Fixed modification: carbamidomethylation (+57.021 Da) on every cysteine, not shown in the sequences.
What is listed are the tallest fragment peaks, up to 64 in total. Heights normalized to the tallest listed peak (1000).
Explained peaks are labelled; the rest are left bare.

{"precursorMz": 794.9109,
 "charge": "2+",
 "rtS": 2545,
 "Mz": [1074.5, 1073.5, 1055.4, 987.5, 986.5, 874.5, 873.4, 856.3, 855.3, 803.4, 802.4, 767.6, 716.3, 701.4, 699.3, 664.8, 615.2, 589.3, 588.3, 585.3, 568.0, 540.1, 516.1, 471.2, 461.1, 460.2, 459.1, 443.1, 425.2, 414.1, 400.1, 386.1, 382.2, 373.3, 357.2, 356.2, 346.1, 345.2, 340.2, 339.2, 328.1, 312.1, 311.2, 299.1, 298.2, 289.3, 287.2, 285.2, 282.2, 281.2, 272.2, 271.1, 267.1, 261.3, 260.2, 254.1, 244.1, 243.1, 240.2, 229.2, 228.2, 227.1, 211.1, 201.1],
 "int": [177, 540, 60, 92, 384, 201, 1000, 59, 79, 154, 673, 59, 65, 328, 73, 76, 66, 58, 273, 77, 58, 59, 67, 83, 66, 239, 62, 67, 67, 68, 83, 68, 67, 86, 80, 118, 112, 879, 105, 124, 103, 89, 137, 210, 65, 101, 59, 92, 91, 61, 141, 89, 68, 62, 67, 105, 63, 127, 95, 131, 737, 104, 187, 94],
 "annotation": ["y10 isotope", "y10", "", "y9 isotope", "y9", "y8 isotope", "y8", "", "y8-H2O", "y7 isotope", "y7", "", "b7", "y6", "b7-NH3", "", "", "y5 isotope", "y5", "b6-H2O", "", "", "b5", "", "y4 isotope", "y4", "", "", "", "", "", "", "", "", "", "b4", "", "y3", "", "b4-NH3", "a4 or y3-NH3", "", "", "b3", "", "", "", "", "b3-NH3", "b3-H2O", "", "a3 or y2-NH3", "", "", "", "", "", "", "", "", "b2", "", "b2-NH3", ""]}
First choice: LNAGCSLATLQDGLR
Confidence in the match: 99%
Other possibilities: none close
Modifications: only the fixed ones | Chemical formula: C65H113N21O23S | Intensity explained: 71% | Bonds covered: 11 of 14 | Organism: Bacillus subtilis | Precursor neutral mass: 1587.807 Da | Order not fixed by the main ion series: L1-N2, G13-R15

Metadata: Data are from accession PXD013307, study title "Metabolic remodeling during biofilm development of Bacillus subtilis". Taxon: Bacillus subtilis subsp. subtilis NCIB 3610 = ATCC 6051 = DSM 10. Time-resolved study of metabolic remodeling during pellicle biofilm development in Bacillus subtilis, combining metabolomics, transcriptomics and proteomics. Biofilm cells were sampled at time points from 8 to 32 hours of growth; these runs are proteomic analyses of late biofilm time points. Sample details: strain: NCIB 3610; material: pellicle biofilm cells; time: 28 h. The proteins were cleaved with trypsin. Method used for fragmentation: HCD. Fragments were measured at unit resolution, so match them within 0.5 m/z.